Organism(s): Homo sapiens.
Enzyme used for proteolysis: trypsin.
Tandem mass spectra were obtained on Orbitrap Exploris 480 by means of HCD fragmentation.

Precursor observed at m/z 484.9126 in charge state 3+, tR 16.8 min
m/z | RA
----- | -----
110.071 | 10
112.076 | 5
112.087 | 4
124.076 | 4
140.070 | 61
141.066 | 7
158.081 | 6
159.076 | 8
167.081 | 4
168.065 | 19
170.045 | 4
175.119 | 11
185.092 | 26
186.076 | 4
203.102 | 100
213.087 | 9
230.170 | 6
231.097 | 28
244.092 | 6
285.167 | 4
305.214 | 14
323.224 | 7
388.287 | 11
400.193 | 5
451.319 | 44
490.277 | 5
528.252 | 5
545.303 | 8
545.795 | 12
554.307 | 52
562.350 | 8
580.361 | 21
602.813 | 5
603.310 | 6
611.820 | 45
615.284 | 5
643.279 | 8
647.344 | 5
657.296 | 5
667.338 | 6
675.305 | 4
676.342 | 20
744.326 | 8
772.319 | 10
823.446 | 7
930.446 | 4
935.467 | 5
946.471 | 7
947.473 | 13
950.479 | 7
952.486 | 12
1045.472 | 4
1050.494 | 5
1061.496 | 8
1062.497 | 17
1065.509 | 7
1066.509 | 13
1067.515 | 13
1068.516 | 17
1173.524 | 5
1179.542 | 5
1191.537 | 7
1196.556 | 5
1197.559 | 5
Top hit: TEDQRNEEK(tmtpro)
Confidence: very high, 99%
Other contenders: none in contention
PTMs: a TMTpro tag on K9 | Chemical formula: C52[13C]7H98N16[15N]2O24 | Theoretical neutral mass: 1451.7177 Da | Precursor mass error: -1.2 ppm | Cleavages seen: 8 of 8 | Source protein: Guanine nucleotide-binding protein G(s) subunit alpha isoforms short (GNAS, P63092) | Position in protein: 9-17 | Protein's organism: Homo sapiens | Measured neutral mass: 1451.716 Da
Peak assignments:
m/z 451.32: y1
m/z 580.36: y2
m/z 823.45: y4
m/z 490.28: y5^2
m/z 554.31: y6^2
m/z 611.82: y7^2
m/z 676.34: y8^2
m/z 231.10: b2
m/z 744.33: b6
m/z 562.35: y2-H2O
m/z 545.30: y6-H2O^2
m/z 545.80: y6-NH3^2
m/z 602.81: y7-H2O^2
m/z 603.31: y7-NH3^2
m/z 667.34: y8-H2O^2
m/z 213.09: b2-H2O
m/z 203.10: a2
m/z 244.09: internal DQ
m/z 285.17: internal QR
m/z 400.19: internal DQR
m/z 528.25: internal QRNE
m/z 112.09: imm. R-NH3
m/z 305.21: whole tag